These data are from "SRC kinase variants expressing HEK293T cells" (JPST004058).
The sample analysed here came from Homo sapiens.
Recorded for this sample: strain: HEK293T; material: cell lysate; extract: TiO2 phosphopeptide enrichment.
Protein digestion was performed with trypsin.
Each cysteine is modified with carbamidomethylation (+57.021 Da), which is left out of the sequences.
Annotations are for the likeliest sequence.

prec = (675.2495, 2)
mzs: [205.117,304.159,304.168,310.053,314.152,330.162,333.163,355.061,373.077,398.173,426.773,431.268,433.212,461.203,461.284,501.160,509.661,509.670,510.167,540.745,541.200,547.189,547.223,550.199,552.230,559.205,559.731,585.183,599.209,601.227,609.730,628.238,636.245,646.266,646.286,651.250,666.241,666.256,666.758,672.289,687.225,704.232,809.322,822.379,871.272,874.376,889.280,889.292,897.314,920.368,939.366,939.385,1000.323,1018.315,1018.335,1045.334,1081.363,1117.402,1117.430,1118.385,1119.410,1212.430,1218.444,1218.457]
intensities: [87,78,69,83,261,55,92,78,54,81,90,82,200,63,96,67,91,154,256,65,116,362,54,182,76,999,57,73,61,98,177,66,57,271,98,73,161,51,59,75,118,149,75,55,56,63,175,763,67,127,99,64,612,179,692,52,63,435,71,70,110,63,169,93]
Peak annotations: {"y7^2": 559.205, "y5": 889.292, "y6": 1018.335, "y6-H2O": 1000.323, "y7": 1117.402, "y3": 547.189, "y4": 646.266, "b3-H2O": 314.152, "a4": 433.212, "y7-H2O^2": 550.199, "y8^2": 609.730, "y8": 1218.444, "parent-H2O^2": 666.241, "y6^2": 509.670, "b5": 704.232, "y2": 304.159, "a3": 304.168, "y6-NH3^2": 501.160, "y4-H2O": 628.238, "b4": 461.203, "y5-H2O": 871.272, "internal EY[+79.9663]": 373.077}
Proposed peptide: MTVEY[+79.9663]VY[+79.9663]ER - 99%
Formula: C53H82N12O23P2S
Theoretical neutral mass: 1348.4812 Da
Explained intensity: 62%
Bonds covered: 7 of 8
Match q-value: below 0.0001
Order not fixed by the main ion series: E8-R9